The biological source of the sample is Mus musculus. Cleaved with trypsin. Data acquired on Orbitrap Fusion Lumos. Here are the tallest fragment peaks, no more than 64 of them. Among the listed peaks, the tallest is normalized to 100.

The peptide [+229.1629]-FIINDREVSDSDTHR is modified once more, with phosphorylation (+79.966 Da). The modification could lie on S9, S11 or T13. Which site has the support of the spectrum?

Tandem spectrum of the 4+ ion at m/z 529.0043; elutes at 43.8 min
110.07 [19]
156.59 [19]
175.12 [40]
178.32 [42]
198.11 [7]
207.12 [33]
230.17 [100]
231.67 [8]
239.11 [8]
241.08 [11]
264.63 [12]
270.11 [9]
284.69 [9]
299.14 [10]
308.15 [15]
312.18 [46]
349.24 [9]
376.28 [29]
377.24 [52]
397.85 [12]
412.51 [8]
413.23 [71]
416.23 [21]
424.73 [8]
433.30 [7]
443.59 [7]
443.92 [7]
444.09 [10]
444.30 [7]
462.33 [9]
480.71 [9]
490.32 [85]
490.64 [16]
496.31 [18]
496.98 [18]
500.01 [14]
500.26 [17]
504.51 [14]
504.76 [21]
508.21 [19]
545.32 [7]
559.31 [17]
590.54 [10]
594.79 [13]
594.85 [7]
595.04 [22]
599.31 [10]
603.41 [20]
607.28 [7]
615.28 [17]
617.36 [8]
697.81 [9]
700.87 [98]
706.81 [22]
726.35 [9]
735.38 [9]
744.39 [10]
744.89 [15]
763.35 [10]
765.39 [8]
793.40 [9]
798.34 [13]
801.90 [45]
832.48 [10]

Localized to S9: [+229.1629]-FIINDREVS[+79.9663]DSDTHR. y5^2 at 308.15 and y5 at 615.28 can be explained by S9 but not by S11. A fit to y3^2 at 207.12, y3 at 413.23 and y5 at 615.28 is obtained with S9 and not with T13.

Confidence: 99%
Peak identities: 230.17: intact tag; 700.87: b10-98^2; 490.32: b2; 413.23: y3; 377.24: b1; 312.18: y2; 801.90: b12-98^2; 175.12: y1; 207.12: y3^2; 706.81: y12-98^2; 504.76: p-98^4 isotope; 603.41: b3; 110.07: imm H; 156.59: y2^2; 559.31: b7^2; 615.28: y5; 744.89: b11-98^2 isotope; 308.15: y5^2; 504.51: p-98^4; 264.63: y4^2; 299.14: y5-18^2; 832.48: b5; 744.39: b11-98^2; 763.35: y13-98^2; 349.24: a1; 462.33: a2; 239.11: int TH; 198.11: y3-18^2